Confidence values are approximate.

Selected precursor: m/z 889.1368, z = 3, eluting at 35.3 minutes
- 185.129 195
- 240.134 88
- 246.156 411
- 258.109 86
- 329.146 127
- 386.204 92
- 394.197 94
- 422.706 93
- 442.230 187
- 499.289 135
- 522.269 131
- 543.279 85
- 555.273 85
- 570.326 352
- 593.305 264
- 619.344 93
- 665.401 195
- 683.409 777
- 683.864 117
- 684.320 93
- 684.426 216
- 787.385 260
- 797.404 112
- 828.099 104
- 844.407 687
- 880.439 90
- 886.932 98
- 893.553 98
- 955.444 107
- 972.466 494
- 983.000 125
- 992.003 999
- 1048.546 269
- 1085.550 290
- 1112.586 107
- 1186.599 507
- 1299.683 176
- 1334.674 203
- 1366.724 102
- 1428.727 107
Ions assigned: y2 (246.156), y4 (522.269), y5 (593.305), y6 (787.385), y6²⁺ (394.197), y7 (844.407), y7²⁺ (422.706), y8 (972.466), y9 (1085.550), y9²⁺ (543.279), y10 (1186.599), y11 (1299.683), y12 (1428.727), y15²⁺ (886.932), y17²⁺ (992.003), y18²⁺ (1048.546), y19²⁺ (1112.586), b2 (185.129), b5 (442.230), b6 (570.326), b7 (683.409), b9 (893.553), b12²⁺ (619.344), b13 (1366.724), b13²⁺ (683.864), y8-NH3 (955.444), y17-H2O²⁺ (983.000), b7-H2O (665.401), internal QE (258.109), internal AAGE (329.146), internal AGEK (386.204), internal PLSQEE (684.320)
Best candidate: IAAGEKIPLSQEEITLQGH[Carbamidomethyl]AFEAR
Assignment confidence: 90%
Mods: carbamidomethylation on H19; Molecular formula: C117H189N33O38; Precursor error: +0.5 ppm; Explained intensity: 88%; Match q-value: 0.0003; Taxon: Homo sapiens; Observed mass: 2664.389 Da; Order not fixed by the main ion series: I1-A2, A3-E5, P8-L9, S10-E12, F21-E22, A23-R24

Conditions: Species of origin: Homo sapiens. Sample details: strain: HepG2; material: cells; genotype: overexpression of Flag/SBP-tagged PHF2; extract: streptavidin affinity pull-down; treatment: bait: Flag/SBP-PHF2. Protease used: trypsin. For these measurements the instrument was Q Exactive and fragmentation was done by HCD.